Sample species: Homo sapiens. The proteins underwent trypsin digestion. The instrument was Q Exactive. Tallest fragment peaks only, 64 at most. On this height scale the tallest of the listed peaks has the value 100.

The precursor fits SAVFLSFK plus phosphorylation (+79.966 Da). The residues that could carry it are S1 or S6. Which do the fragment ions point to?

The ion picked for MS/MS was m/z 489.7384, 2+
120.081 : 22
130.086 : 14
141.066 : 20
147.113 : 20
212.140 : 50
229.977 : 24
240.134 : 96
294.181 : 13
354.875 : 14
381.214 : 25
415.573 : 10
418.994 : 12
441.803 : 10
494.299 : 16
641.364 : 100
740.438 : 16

Judged by y3 at 381.214, y5 at 641.364 and y6 at 740.438, the fit is to S1 and not to S6. The modification resides on S1; written in full, S[+79.9663]AVFLSFK.

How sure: 99%
Fragment annotation: imm(F) at 120.081; y1-NH3 at 130.086; b2-H3PO4 at 141.066; y1 at 147.113; b3-H3PO4 at 240.134; y2 at 294.181; y3 at 381.214; y4 at 494.299; y5 at 641.364; y6 at 740.438